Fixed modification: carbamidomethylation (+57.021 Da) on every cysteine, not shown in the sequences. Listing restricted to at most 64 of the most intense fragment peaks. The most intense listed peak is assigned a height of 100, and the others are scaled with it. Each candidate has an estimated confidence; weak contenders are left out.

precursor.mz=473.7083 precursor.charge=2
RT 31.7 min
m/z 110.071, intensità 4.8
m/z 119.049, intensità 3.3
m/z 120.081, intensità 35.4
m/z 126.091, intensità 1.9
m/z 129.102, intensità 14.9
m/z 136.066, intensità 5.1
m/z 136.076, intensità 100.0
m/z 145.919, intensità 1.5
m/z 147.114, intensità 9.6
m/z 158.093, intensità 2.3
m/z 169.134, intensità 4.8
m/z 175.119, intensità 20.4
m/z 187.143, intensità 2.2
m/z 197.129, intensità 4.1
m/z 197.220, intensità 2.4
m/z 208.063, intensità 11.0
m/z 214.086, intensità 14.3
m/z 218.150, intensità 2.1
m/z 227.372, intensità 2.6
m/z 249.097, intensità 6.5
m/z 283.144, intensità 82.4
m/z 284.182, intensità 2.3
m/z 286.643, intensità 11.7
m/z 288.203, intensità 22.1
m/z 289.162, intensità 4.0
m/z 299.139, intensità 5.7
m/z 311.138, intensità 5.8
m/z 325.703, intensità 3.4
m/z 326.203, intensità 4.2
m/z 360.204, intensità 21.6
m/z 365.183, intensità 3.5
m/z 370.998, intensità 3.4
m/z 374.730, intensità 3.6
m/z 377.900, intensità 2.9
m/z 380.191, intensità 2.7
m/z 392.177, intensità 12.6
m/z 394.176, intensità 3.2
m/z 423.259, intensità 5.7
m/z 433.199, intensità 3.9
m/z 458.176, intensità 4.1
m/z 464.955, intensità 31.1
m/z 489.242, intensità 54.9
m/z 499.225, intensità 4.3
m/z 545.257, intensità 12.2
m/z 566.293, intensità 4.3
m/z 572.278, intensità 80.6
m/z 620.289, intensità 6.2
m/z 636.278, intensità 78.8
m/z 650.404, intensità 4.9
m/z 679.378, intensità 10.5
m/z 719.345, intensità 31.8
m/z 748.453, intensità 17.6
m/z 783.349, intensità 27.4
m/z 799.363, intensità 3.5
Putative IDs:
1. YFM(ox)EANR, 0.99
Modifications: oxidation on M3
Chemical formula: C41H59N11O13S
Calculated monoisotopic mass: 945.4015 Da
Precursor mass error: +0.6 ppm
Intensity explained: 68%
Order not shown by the fragments: none
Assignments: 120.081 is imm. F, 136.076 is imm. Y, 158.093 is y1-NH3, 175.119 is y1, 283.144 is a2, 289.162 is y2, 311.138 is b2, 360.204 is y3, 392.177 is y6^2, 394.176 is b3-CH4SO, 458.176 is b3, 489.242 is y4, 572.278 is y5-CH4SO, 636.278 is y5, 719.345 is y6-CH4SO, 783.349 is y6

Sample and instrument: The sample derives from Homo sapiens. Digestion of the proteins employed trypsin. MS2 fragmentation method: HCD.